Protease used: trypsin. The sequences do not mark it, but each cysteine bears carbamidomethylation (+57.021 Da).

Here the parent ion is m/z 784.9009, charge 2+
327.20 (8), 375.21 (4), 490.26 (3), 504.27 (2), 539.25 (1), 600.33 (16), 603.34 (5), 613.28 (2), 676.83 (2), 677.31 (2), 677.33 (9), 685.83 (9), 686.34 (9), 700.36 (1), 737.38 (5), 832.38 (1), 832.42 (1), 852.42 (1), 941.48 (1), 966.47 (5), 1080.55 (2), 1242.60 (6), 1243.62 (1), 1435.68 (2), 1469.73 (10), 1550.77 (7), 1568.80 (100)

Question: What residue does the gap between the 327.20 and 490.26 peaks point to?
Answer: Gap: 163.06 | Match: tyrosine (Y) | Residue mass: 163.06

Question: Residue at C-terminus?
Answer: It is lysine (K).

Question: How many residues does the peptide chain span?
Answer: The peptide has 13 residues.

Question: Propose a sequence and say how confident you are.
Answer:
1) VVQYLNDHPQVEK (near certain)

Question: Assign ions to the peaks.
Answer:
- 327.20: b3
- 375.21: y3
- 490.26: b4
- 504.27: internal VQYL
- 600.33: y5
- 603.34: b5
- 613.28: y10-NH3 2+
- 676.83: y11-H2O 2+
- 677.33: y11-NH3 2+
- 685.83: y11 2+
- 686.34: y11 2+ 13C
- 700.36: b6-NH3
- 737.38: y6
- 832.42: b7
- 852.42: y7
- 966.47: y8
- 1242.60: y10
- 1469.73: y12
- 1568.80: p

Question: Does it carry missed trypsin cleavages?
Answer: None present.